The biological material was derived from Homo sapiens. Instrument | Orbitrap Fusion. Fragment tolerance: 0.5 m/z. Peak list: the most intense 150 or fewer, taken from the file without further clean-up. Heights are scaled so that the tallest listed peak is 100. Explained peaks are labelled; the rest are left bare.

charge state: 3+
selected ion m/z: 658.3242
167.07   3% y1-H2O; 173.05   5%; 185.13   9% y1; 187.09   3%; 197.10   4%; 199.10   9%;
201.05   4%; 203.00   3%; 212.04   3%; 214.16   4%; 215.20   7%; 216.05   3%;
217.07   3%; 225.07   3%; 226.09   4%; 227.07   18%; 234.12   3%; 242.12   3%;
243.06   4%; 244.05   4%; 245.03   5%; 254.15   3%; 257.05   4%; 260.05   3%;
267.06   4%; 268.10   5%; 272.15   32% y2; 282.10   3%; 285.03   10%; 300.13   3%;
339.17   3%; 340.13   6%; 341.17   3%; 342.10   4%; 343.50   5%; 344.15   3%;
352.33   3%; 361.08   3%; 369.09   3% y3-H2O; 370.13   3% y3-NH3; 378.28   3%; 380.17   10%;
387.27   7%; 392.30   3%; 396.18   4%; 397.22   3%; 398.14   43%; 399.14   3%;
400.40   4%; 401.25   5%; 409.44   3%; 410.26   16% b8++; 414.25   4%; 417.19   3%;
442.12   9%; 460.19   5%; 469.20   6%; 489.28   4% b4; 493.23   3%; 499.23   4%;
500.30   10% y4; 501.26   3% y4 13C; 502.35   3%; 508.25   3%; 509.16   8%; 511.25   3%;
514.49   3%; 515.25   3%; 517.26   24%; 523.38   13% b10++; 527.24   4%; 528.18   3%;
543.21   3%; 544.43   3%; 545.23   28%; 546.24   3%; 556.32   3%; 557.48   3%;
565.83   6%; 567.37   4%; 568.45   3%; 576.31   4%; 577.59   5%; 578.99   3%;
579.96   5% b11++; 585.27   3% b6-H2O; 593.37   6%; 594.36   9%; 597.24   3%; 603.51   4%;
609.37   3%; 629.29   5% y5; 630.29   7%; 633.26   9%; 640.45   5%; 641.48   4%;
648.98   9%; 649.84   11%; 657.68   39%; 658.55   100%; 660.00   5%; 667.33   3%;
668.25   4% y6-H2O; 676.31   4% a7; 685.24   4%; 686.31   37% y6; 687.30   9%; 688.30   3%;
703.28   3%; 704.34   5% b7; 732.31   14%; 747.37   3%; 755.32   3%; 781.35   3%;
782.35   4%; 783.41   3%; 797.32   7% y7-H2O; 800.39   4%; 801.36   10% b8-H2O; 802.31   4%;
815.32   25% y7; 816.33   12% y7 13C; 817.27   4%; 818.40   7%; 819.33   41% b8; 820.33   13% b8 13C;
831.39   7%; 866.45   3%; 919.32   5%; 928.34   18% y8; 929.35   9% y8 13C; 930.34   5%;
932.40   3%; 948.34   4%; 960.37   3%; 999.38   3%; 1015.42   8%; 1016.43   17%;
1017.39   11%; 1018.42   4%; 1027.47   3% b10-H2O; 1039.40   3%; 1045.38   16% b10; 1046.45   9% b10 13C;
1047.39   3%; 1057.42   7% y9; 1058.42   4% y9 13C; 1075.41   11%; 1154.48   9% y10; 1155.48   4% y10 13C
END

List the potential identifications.
R[+10.0083]K[+8.0142]GEGGTDPELEGELDSR[+10.0083], very high

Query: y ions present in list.
y1, y2, y4, y5, y6, y7, y8, y9 and y10.

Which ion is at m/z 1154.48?
At m/z 1154.48: y10, corresponding to the last 10 residues (PELEGELDSR), charge 1+.